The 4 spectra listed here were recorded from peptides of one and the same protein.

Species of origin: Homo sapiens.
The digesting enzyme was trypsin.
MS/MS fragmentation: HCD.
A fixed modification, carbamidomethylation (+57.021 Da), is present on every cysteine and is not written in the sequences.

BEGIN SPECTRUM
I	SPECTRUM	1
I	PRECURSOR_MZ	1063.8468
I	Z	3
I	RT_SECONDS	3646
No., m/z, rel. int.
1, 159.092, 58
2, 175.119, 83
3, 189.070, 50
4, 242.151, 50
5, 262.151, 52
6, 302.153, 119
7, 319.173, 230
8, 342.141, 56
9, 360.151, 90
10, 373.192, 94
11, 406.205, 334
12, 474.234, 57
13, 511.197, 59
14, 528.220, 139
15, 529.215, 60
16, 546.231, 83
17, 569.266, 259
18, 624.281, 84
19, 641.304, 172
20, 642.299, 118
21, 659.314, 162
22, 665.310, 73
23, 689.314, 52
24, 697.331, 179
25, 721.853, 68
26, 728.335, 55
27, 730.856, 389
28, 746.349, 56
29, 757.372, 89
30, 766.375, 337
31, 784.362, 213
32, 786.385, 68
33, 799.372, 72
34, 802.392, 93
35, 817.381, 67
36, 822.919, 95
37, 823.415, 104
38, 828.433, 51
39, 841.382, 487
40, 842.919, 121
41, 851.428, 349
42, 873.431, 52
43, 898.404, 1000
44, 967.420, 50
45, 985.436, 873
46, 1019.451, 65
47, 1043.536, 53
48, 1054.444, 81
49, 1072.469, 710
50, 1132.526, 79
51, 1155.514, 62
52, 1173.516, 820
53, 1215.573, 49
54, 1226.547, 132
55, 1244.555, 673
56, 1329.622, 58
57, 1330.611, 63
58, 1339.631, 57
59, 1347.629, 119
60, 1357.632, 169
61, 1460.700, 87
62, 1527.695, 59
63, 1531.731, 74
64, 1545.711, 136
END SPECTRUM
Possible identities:
1. SNGTWLSASDLTNIAIGMLATSSGGSQYSGSR | 0.99
Fragment assignments: 175.119 = y1, 262.151 = y2, 319.173 = y3, 406.205 = y4, 569.266 = y5, 697.331 = y6, 784.362 = y7, 841.382 = y8, 898.404 = y9, 985.436 = y10, 1072.469 = y11, 1173.516 = y12, 1244.555 = y13, 1357.632 = y14, 1545.711 = y16, 360.151 = b4, 546.231 = b5, 659.314 = b6, 746.349 = b7, 817.381 = b8, 1019.451 = b10, 1132.526 = b11, 1347.629 = b13, 1460.700 = b14, 1531.731 = b15, 967.420 = y10-H2O, 1054.444 = y11-H2O, 1155.514 = y12-H2O, 1226.547 = y13-H2O, 1339.631 = y14-H2O, 1527.695 = y16-H2O, 342.141 = b4-H2O, 528.220 = b5-H2O, 641.304 = b6-H2O, 642.299 = b6-NH3, 728.335 = b7-H2O, 799.372 = b8-H2O, 1215.573 = b12-H2O, 1329.622 = b13-H2O, 1330.611 = b13-NH3, 189.070 = internal-GM, 242.151 = internal-AIG, 302.153 = internal-IGM, 373.192 = internal-AIGM, 159.092 = immonium W

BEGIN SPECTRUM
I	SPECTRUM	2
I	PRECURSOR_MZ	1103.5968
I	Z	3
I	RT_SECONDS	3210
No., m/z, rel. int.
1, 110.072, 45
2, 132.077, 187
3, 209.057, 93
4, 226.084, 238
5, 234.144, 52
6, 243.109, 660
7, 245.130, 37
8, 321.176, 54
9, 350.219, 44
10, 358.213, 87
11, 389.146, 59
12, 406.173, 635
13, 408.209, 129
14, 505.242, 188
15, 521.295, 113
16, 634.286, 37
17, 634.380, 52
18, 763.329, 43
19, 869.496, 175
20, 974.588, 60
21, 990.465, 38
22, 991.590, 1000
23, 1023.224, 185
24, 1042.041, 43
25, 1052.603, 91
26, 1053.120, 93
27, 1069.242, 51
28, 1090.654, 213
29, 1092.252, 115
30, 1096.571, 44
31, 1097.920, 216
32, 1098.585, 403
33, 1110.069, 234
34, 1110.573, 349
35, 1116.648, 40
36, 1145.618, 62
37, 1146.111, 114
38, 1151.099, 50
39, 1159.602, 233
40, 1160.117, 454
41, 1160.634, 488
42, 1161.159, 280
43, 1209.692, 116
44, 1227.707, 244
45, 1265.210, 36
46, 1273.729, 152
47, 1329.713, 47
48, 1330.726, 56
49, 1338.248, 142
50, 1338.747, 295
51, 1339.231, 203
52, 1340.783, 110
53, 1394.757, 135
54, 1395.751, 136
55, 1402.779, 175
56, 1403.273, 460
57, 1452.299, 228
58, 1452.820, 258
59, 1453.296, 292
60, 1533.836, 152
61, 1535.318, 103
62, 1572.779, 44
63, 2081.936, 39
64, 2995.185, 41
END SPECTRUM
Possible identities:
1. NQYVEEQVSQRPLPNSVIHVPFIIISSSK | 0.99
Fragment assignments: 234.144 = y2, 321.176 = y3, 408.209 = y4, 521.295 = y5, 634.380 = y6, 991.590 = y9, 1090.654 = y10, 1227.707 = y11, 1340.783 = y12, 869.496 = y16 2+, 1052.603 = y19 2+, 1116.648 = y20 2+, 1209.692 = y22 2+, 1273.729 = y23 2+, 1338.248 = y24 2+, 1402.779 = y25 2+, 1452.299 = y26 2+, 1533.836 = y27 2+, 243.109 = b2, 406.173 = b3, 505.242 = b4, 634.286 = b5, 763.329 = b6, 990.465 = b8, 1110.069 = b19 2+, 1159.602 = b20 2+, 1394.757 = b24 2+, 1265.210 = y23-NH3 2+, 226.084 = b2-NH3, 389.146 = b3-NH3, 1151.099 = b20-NH3 2+, 1329.713 = b23-NH3 2+, 1097.920 = precursor-NH3 3+, 245.130 = internal-PF, 350.219 = internal-VIH, 358.213 = internal-PFI, 110.072 = immonium H, 1110.573 = b19 2+ isotope, 1338.747 = y24 2+ isotope, 1403.273 = y25 2+ isotope

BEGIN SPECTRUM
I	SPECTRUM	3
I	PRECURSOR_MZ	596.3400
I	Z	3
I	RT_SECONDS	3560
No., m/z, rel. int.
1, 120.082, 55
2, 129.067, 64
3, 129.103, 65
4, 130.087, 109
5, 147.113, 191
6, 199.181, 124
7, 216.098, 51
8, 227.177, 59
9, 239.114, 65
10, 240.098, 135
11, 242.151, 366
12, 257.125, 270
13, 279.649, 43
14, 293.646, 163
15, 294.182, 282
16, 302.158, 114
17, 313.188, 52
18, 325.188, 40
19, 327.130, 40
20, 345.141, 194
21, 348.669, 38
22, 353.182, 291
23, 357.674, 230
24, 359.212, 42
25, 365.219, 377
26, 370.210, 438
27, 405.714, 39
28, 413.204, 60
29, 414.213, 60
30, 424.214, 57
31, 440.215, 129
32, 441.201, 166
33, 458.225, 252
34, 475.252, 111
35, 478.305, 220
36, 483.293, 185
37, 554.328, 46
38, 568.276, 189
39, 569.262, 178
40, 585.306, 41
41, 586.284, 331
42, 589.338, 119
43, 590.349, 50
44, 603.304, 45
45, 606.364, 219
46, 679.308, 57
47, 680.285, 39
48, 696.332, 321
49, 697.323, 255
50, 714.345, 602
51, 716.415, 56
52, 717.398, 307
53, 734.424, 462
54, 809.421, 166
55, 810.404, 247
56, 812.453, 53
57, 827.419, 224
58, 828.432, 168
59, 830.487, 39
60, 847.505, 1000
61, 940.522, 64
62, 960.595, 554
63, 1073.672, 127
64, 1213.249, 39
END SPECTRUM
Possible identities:
1. QSELQQLILQQIAFK | 0.99
Fragment assignments: 147.113 = y1, 294.182 = y2, 365.219 = y3, 478.305 = y4, 606.364 = y5, 734.424 = y6, 847.505 = y7, 960.595 = y8, 1073.672 = y9, 216.098 = b2, 345.141 = b3, 458.225 = b4, 586.284 = b5, 714.345 = b6, 827.419 = b7, 940.522 = b8, 129.103 = y1-H2O, 130.087 = y1-NH3, 589.338 = y5-NH3, 717.398 = y6-NH3, 830.487 = y7-NH3, 327.130 = b3-H2O, 440.215 = b4-H2O, 441.201 = b4-NH3, 568.276 = b5-H2O, 569.262 = b5-NH3, 696.332 = b6-H2O, 697.323 = b6-NH3, 809.421 = b7-H2O, 810.404 = b7-NH3, 199.181 = internal-LI-CO, 227.177 = internal-LI, 242.151 = internal-LQ, 257.125 = internal-QQ, 313.188 = internal-QIA, 370.210 = internal-LQQ, 483.293 = internal-LQQL, 120.082 = immonium F

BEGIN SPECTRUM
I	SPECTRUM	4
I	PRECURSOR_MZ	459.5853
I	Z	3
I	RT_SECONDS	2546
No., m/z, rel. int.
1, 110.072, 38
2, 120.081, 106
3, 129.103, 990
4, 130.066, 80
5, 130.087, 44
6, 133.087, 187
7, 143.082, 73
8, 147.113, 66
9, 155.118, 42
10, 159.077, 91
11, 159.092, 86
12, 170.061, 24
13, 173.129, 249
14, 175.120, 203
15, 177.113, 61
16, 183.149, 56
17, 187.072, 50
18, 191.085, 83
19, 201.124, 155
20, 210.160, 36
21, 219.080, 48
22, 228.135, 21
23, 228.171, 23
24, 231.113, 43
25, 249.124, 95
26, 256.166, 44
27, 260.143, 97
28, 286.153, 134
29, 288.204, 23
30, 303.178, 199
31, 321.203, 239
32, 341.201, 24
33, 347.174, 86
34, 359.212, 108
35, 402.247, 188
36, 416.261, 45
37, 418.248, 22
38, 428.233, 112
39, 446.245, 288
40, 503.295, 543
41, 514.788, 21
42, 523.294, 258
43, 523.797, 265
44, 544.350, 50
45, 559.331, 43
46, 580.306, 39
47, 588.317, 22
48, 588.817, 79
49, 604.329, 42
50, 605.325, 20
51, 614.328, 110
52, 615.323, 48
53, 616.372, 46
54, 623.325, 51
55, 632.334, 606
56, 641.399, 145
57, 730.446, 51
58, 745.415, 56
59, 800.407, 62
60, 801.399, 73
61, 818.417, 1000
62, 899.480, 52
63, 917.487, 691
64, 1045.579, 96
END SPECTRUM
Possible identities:
1. LSMKVWETVQR | 0.99
Fragment assignments: 175.120 = y1, 303.178 = y2, 402.247 = y3, 503.295 = y4, 632.334 = y5, 818.417 = y6, 917.487 = y7, 1045.579 = y8, 523.294 = y8 2+, 588.817 = y9 2+, 201.124 = b2, 559.331 = b5, 745.415 = b6, 286.153 = y2-NH3, 614.328 = y5-H2O, 800.407 = y6-H2O, 801.399 = y6-NH3, 899.480 = y7-H2O, 514.788 = y8-NH3 2+, 580.306 = y9-NH3 2+, 623.325 = y10-H2O 2+, 173.129 = a2, 191.085 = internal-SM-CO, 219.080 = internal-SM, 228.135 = internal-VQ, 228.171 = internal-KV, 260.143 = internal-MK, 347.174 = internal-SMK, 359.212 = internal-MKV, 446.245 = internal-SMKV, 159.092 = immonium W, 523.797 = y8 2+ isotope

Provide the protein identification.
Transcription factor Dp family member 3 (TFDP3, Q5H9I0).

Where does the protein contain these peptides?
LSMKVWETVQR (114-124), QSELQQLILQQIAFK (215-229), NQYVEEQVSQRPLPNSVIHVPFIIISSSK (235-263), SNGTWLSASDLTNIAIGMLATSSGGSQYSGSR (348-379).

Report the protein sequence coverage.
Coverage: 87 of 405 residues, 21%.